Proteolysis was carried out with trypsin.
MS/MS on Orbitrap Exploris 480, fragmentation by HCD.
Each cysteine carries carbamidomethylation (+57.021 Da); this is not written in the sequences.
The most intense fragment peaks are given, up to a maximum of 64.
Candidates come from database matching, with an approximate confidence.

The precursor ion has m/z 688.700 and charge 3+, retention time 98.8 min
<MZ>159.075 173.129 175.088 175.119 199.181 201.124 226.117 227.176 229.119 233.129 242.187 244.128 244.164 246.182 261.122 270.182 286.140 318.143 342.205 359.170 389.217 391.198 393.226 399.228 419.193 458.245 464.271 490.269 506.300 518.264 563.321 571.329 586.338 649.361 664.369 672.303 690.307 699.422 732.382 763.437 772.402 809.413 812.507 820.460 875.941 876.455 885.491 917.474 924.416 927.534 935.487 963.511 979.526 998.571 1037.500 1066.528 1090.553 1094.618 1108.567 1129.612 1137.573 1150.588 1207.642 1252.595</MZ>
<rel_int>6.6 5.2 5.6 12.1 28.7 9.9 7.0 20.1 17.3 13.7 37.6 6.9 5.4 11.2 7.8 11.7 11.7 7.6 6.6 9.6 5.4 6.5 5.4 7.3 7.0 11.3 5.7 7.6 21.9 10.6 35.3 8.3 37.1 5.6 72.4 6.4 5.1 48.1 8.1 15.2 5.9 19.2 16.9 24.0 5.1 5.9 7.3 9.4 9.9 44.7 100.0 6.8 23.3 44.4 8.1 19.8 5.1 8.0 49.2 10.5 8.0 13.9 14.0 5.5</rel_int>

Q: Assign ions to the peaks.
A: 173.129 int VT-CO, 199.181 int LI-CO, 201.124 int VT, 227.176 int LI, 229.119 int ID, 246.182 y2, 318.143 int GPY, 342.205 int LID, 419.193 int TGPY, 458.245 int PFNV, 464.271 b8(2+), 506.300 y4, 563.321 y5, 571.329 int PFNVL, 586.338 b5, 664.369 y6, 699.422 b6, 763.437 y7, 812.507 b7, 820.460 y8, 917.474 y9-H2O, 927.534 b8, 935.487 y9, 998.571 b9, 1066.528 y10, 1129.612 b10, 1137.573 y11, 1252.595 y12

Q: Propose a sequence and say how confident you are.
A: KPFNVLIDAMN(deam)GVTGPYVK
Probability correct: 99%
Also possible: none in contention

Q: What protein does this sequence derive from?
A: phosphoglucomutase (alpha-D-glucose-1,6-bisphosphate-dependent) (A0A8R2ANZ7), residues 215 to 233.

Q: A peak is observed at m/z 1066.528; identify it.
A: m/z 1066.528 is y10: the last 10 residues (MNGVTGPYVK), charge 1+.

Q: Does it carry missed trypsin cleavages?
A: No.